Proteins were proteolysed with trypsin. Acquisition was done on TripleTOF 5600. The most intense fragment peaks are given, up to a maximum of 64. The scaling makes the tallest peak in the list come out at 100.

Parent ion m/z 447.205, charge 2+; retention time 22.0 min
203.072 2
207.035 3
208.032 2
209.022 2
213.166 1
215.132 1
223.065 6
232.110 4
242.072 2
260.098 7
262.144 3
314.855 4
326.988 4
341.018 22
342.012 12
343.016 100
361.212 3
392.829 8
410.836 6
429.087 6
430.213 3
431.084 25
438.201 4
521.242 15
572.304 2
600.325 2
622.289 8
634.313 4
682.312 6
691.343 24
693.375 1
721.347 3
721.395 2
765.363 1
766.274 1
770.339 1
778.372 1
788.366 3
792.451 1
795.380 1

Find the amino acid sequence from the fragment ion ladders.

A precursor at m/z 447.205 with charge 2+ means a neutral mass of 892.395 Da.

y ladder (C-terminus first), start = water + proton (19.018):
y2 262.144: +243.126 = a gap that may be D + K, or R + S (this step gives no order)
y3 361.212: +99.068 = V
y4 521.242: +160.030 = C(+57.02)
y5 634.313: +113.071 = L/I
y6 691.343: +57.030 = G
y7 778.372: +87.029 = S
Between the last y ion and the whole peptide (MH+): 115.03 = D

Together the steps give DSGLC[Carbamidomethyl]V<gap 243.126>, with each open stretch written as its mass. L stands for leucine or isoleucine, which have the same mass.

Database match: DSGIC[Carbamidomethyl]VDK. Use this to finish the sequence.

- DK: calculated 243.122, observed 243.126
Its calculated mass is 892.396 Da, and the precursor gives 892.395.

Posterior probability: 0.99
Fragment matches:
262.144: y2
361.212: y3
521.242: y4
634.313: y5
691.343: y6
778.372: y7
438.201: p-H2O++